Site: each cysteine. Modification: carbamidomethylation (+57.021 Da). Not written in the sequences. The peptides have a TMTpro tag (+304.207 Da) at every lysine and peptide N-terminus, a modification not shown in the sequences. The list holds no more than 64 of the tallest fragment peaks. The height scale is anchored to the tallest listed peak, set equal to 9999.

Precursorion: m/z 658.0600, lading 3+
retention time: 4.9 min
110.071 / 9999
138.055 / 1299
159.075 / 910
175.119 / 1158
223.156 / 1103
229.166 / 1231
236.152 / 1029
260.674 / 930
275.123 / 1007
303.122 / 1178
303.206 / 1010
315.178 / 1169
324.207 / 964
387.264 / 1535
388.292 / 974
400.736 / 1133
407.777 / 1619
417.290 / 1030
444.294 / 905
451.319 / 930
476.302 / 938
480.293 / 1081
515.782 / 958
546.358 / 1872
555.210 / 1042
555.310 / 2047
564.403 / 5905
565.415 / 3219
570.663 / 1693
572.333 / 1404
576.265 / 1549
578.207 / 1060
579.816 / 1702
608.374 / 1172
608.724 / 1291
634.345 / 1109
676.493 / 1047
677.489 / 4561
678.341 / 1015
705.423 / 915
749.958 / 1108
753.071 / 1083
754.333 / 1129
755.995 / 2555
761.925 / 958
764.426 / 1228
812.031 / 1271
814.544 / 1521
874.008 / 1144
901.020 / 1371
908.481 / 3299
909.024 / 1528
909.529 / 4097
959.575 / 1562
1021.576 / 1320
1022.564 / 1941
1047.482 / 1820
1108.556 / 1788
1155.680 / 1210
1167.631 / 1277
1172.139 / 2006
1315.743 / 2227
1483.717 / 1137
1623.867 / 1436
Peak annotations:
| m/z | ion |
|---|---|
| 451.32 | y1 |
| 564.40 | y2 |
| 677.49 | y3 |
| 814.54 | y4 |
| 407.78 | y4++ |
| 476.30 | y5++ |
| 546.36 | b2 |
| 908.48 | b5 |
| 1021.58 | b6 |
| 579.82 | b7++ |
| 110.07 | immonium H |
Call: QLTTCIHHIIK [99%]
Modified residues: only the fixed ones
Molecular formula: C76[13C]14H152N20[15N]4O22S
Theoretical neutral mass: 1971.1585 Da
Backbone bonds with an ion: 7 of 10
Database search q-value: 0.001
Taxon: Homo sapiens
Measured neutral mass: 1971.158 Da
Residues the ladder does not order: Q1-L2, T3-C5

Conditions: Organism: Homo sapiens. The sample: run type: fraction series; material: spinal cord tissue; extract: high-pH reversed-phase peptide fraction; fraction: 23. Digestion enzyme: trypsin. Mass spectrometer Orbitrap Astral, fragmentation HCD.